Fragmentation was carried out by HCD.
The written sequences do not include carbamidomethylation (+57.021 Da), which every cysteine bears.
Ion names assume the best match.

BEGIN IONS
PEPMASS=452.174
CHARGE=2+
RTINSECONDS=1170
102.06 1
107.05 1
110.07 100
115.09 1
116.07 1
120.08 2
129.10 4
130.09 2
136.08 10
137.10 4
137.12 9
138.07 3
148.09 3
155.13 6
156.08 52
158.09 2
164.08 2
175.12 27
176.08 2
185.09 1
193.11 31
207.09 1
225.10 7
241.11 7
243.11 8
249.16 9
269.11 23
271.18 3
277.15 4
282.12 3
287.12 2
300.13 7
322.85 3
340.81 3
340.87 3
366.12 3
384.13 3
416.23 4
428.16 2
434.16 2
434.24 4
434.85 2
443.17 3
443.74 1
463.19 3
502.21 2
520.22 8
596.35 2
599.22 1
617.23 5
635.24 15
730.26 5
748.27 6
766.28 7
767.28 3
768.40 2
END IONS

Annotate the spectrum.
y1 (156.08) | y2 (243.11) | y3 (300.13) | y4 (463.19) | y5 (520.22) | y6 (635.24) | y7 (766.28) | b2 (269.11) | b3 (384.13) | b7 (748.27) | y1-H2O (138.07) | y2-H2O (225.10) | y3-H2O (282.12) | y5-H2O (502.21) | y6-H2O (617.23) | b3-H2O (366.12) | b7-H2O (730.26) | a2 (241.11) | parent-H2O²⁺ (443.17) | imm H (110.07) | imm Y (136.08)

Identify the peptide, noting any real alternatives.
  HMN[+0.9840]GYGSH - secure

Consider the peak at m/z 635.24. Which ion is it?
That peak, m/z 635.24, is y6: the last 6 residues (NGYGSH), charge 1+.

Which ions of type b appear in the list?
b2, b3 and b7.

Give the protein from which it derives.
Catalase (CAT, P04040), residues 211 to 218.

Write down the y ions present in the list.
y1, y2, y3, y4, y5, y6 and y7.